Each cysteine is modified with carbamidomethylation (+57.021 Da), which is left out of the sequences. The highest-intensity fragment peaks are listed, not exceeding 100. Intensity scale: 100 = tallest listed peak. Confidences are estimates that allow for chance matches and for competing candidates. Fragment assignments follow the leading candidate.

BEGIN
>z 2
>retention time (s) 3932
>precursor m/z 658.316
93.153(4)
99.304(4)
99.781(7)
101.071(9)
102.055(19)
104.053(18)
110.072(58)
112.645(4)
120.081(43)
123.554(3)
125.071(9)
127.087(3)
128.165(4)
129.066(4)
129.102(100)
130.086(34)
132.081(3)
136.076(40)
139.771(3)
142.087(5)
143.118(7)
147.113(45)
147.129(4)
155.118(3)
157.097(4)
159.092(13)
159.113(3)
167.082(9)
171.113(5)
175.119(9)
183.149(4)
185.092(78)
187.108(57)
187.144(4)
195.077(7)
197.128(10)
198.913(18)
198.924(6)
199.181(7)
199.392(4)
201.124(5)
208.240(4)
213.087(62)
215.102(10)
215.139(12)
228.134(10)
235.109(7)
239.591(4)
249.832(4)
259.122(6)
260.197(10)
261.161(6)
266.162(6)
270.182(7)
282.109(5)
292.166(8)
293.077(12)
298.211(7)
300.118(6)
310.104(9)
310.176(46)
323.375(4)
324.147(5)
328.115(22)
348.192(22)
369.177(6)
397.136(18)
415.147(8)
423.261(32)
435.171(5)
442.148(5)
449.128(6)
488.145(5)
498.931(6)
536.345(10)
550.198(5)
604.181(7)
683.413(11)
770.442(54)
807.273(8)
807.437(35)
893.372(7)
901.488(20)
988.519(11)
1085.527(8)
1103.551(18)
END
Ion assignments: 147.113 y1+ +K, 310.176 y2+ +Y, 423.261 y3+ +L, 536.345 y4+ +L, 683.413 y5+ +F, 770.442 y6+ +S, 901.488 y7+ +M, 988.519 y8+ +S, 1103.551 y9+ +D, 213.087 b2+ +DP, 328.115 b3+ +D, 415.147 b4+ +S, 893.372 b8+, 129.102 y1-H2O+, 130.086 y1-NH3+, 292.166 y2-H2O+, 1085.527 y9-H2O+, 195.077 b2-H2O+, 310.104 b3-H2O+, 397.136 b4-H2O+, 185.092 a2+, 300.118 a3+, 235.109 int(SF), 261.161 int(FL), 348.192 int(SFL), 104.053 immonium M, 120.081 immonium F, 136.076 immonium Y
What it could be:
- DPDSMSFLLYK	99%
Modifications: none
Explained intensity: 60%
Backbone bonds with an ion: 9 of 10
Stretches of unproven order: D1-P2

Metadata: Taxonomy: Schistosoma mansoni. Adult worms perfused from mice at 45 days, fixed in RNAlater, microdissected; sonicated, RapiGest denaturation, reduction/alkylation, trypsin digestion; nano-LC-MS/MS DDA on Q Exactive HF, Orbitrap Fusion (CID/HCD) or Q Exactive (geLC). Experimental condition: material: esophageal fragment; time: adult, 45 days after mouse infection. Peptides were generated by digestion with trypsin.